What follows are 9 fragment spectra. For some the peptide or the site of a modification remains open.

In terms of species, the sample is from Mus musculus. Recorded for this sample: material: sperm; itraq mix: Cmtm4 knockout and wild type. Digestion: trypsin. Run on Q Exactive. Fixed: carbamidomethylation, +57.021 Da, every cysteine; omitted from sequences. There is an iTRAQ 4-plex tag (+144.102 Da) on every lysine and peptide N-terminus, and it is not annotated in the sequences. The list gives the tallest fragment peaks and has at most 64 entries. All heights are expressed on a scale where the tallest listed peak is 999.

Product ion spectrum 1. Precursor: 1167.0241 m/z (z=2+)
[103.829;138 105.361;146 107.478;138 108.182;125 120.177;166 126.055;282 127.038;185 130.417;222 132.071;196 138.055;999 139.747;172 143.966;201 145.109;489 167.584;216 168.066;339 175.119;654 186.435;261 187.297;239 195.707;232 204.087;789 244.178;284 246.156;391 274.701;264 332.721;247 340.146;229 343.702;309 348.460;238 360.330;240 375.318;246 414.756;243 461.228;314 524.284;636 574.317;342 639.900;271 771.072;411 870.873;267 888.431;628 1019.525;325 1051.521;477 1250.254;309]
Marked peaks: 175.119: y1 +R | 524.284: y4 +FTT | 1051.521: y9 | 244.178: b1 +V | 461.228: b3 +CG | 574.317: b4 +L | 145.109: cleaved tag
Putative peptide: VCGLCGNFDDNAINDFTTR
Certainty: 85%
Modifications: only the fixed ones
Residues whose order the peaks leave open: C2-G3, C5-D10, N11-D15, F16-T18

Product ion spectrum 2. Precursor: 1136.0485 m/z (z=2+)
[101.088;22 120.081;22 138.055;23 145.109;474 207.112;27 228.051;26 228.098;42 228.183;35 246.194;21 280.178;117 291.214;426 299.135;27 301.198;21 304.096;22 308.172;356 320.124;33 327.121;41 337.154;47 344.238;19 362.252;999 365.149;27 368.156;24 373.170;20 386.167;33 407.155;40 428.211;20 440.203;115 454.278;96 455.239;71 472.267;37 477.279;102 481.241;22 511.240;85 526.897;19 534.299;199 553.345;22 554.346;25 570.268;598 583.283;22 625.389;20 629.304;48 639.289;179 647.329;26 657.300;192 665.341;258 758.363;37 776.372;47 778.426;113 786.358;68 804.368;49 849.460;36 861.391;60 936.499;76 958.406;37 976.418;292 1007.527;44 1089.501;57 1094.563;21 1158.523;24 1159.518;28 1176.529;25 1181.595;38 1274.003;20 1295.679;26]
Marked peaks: -
Putative peptide: no reliable match

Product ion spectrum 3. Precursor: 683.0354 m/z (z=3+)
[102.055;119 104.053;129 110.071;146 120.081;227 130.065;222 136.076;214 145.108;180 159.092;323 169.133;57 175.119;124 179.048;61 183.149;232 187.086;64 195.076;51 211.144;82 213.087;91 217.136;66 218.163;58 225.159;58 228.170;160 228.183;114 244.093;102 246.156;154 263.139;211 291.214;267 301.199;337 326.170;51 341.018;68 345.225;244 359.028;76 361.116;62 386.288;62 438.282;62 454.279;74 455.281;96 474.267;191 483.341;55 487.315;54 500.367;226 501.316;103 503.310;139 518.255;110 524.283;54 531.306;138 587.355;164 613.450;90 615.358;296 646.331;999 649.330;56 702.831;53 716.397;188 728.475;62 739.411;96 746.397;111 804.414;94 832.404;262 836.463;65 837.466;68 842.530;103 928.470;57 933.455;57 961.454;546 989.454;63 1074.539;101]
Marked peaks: -
Putative peptide: unidentified

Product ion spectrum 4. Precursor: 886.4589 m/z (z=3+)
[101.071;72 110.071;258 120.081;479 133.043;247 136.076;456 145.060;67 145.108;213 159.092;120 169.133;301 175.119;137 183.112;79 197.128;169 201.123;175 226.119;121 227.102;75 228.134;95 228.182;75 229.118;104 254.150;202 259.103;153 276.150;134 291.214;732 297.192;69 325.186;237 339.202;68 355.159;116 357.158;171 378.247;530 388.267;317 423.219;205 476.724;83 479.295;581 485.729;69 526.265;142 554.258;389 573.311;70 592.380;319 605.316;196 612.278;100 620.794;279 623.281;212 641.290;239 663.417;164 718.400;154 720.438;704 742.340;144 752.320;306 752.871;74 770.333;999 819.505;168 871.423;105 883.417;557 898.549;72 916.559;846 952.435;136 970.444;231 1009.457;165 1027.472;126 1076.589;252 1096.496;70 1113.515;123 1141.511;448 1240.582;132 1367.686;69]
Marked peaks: 291.214: y1 +K | 378.247: y2 +S | 479.295: y3 +T | 592.380: y4 +L | 663.417: y5 +A | 720.438: y6 +G | 819.505: y7 +V | 916.559: y8 +P | 1076.589: y9 +C | 276.150: b1 +M | 423.219: b2 +F | 554.258: b3 +M | 641.290: b4 +S | 770.333: b5 +E | 883.417: b6 +L | 970.444: b7 +S | 1027.472: b8 +G | 1141.511: b9 +N | 1240.582: b10 +V | 898.549: y8-H2O | 623.281: b4-H2O | 752.320: b5-H2O | 952.435: b7-H2O | 1009.457: b8-H2O | 526.265: a3 | 742.340: a5 | 1113.515: a9 | 145.060: internal SG | 169.133: internal PV-CO | 183.112: internal LS-H2O | 197.128: internal PV | 201.123: internal LS | 228.134: internal VGA | 229.118: internal ID | 254.150: internal PVG | 259.103: internal SGN | 325.186: internal PVGA | 357.158: internal CPV | 120.081: Imm-F | 133.043: Imm-C(cam) | 145.108: cleaved tag
Putative peptide: MFMSELSGNVIDICPVGALTSK
Certainty: 90%
Modifications: only the fixed ones
Residues whose order the peaks leave open: I11-I13

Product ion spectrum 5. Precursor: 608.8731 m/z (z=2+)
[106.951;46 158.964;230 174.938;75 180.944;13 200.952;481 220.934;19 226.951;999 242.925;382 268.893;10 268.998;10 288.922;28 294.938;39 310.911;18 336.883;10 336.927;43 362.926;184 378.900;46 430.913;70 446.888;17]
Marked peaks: -
Putative peptide: no peptide assigned

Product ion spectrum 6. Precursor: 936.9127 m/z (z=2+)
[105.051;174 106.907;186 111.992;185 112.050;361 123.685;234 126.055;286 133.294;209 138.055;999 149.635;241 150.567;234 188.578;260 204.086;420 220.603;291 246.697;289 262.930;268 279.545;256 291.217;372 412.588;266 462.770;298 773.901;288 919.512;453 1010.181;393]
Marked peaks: -
Putative peptide: no confident match

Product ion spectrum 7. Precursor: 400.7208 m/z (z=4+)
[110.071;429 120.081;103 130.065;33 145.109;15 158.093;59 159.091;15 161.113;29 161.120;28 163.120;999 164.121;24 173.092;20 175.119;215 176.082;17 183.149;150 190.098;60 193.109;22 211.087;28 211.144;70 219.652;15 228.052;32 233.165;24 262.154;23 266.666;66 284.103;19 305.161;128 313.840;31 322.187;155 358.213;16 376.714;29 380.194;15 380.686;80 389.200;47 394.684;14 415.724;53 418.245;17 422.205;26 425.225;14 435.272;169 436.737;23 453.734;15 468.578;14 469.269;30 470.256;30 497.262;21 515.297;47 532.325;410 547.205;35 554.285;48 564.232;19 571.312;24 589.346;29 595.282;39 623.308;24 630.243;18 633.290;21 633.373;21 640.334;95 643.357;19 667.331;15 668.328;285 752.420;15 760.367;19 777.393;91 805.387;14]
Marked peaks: -
Putative peptide: none found

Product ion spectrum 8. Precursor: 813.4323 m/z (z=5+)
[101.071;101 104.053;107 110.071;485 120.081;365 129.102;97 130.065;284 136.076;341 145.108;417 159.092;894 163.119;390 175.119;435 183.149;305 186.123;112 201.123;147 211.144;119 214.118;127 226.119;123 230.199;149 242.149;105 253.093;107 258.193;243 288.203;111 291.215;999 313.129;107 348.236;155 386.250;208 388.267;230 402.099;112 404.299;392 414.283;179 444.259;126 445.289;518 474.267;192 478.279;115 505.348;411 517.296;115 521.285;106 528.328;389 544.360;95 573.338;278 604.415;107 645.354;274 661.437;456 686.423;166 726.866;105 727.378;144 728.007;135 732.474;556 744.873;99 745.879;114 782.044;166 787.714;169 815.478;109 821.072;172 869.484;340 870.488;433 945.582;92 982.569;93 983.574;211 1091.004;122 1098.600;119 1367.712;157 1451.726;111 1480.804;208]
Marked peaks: -
Putative peptide: unknown

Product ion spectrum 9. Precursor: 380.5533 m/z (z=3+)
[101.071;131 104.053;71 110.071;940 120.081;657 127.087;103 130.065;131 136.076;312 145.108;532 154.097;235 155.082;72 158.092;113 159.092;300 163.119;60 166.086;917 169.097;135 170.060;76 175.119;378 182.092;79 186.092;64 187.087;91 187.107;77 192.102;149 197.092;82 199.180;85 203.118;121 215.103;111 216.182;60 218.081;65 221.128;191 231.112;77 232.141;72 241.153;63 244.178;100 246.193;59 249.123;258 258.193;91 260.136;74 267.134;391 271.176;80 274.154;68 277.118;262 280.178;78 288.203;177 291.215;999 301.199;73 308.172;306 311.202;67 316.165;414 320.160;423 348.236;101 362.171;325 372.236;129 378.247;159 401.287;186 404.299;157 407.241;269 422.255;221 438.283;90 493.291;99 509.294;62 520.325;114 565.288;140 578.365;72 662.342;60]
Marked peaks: -
Putative peptide: unidentified